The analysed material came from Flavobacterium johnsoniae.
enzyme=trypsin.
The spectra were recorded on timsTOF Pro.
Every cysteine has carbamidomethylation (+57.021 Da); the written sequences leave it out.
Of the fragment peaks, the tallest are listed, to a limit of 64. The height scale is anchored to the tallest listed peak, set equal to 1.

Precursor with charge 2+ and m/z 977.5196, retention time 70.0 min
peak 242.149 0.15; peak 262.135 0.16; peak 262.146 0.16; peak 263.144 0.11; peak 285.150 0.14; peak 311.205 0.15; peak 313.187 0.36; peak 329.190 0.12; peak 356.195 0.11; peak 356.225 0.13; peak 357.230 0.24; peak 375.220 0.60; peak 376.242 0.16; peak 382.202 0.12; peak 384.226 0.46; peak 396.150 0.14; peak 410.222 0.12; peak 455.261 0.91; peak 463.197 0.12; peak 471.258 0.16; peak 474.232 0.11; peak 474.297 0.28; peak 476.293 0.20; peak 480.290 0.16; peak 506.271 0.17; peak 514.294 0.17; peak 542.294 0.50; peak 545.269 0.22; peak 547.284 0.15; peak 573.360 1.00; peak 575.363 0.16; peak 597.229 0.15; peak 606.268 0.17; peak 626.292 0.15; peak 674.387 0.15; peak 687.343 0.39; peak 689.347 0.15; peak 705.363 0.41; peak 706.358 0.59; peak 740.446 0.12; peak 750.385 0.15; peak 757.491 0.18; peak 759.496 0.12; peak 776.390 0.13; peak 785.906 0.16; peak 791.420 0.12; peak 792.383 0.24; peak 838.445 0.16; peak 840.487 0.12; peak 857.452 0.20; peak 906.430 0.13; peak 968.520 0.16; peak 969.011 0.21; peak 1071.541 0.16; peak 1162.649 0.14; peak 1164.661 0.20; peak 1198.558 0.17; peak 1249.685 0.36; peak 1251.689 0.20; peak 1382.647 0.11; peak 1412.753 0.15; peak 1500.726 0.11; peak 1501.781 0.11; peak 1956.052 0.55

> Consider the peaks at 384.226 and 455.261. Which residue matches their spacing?
Measured gap 71.035 versus residue mass 71.037: a match to alanine (A).

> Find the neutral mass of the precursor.
The value is 1953.025 Da, the product of (m/z − 1.00728) and 2.

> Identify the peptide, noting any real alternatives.
AAVAAASYSNYQAIVVLDK
Match probability: 99%

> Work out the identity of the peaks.
b3 = 242.149 | y2 = 262.135 | b4 = 313.187 | y3 = 375.220 | b5 = 384.226 | b6 = 455.261 | y4 = 474.297 | b7 = 542.294 | y5 = 573.360 | b8-H2O = 687.343 | b8 = 705.363 | y7-NH3 = 740.446 | y13 2+ = 750.385 | y7 = 757.491 | y14 2+ = 785.906 | b9 = 792.383 | b10 = 906.430 | prec-H2O 2+ = 968.520 | prec-NH3 2+ = 969.011 | y10 = 1162.649 | y11 = 1249.685 | y12 = 1412.753

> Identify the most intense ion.
Peak m/z 573.360 -> y5: the last 5 residues (VVLDK), charge 1+.

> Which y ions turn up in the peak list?
y2, y3, y4, y5, y7, y10, y11, y12, y13 and y14.

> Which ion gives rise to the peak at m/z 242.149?
Identity of m/z 242.149: b3 - the first 3 residues (AAV), charge 1+.